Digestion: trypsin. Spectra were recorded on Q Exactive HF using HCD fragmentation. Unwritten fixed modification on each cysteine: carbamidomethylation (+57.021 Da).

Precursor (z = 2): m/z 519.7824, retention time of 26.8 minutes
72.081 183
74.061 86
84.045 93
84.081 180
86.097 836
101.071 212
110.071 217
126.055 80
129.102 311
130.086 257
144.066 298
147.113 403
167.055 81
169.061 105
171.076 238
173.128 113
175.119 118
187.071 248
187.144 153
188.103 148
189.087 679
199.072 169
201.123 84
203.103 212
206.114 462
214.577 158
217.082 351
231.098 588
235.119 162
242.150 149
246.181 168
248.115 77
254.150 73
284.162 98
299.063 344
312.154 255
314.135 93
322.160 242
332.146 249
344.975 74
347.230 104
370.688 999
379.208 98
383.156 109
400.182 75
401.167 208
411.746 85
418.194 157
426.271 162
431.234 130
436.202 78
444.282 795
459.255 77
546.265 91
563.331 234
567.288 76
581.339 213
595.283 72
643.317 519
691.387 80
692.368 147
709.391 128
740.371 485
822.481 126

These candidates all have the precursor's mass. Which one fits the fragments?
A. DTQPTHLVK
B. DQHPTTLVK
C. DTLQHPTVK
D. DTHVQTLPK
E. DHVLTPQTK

DTLQHPTVK, candidate C.

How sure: 0.99
Peak annotations:
| m/z | ion |
|---|---|
| 72.081 | imm(V) |
| 74.061 | imm(T) |
| 84.045 | imm(Q-NH3) |
| 84.081 | imm(K-NH3) |
| 86.097 | imm(L/I) |
| 101.071 | imm(Q) |
| 110.071 | imm(H) |
| 129.102 | y1-H2O |
| 130.086 | y1-NH3 |
| 147.113 | y1 |
| 189.087 | a2 |
| 199.072 | b2-H2O |
| 217.082 | b2 |
| 246.181 | y2 |
| 312.154 | b3-H2O |
| 347.230 | y3 |
| 379.208 | internal LQH |
| 411.746 | y7^2 |
| 426.271 | y4-H2O |
| 444.282 | y4 |
| 563.331 | y5-H2O |
| 567.288 | a5 |
| 581.339 | y5 |
| 595.283 | b5 |
| 691.387 | y6-H2O |
| 692.368 | y6-NH3 |
| 709.391 | y6 |
| 822.481 | y7 |
Probably co-isolated: EGIPPDQQR [z=2] - y1 175.119, b2 187.071, y3 431.234, y4 546.265, y5 643.317, y6 740.371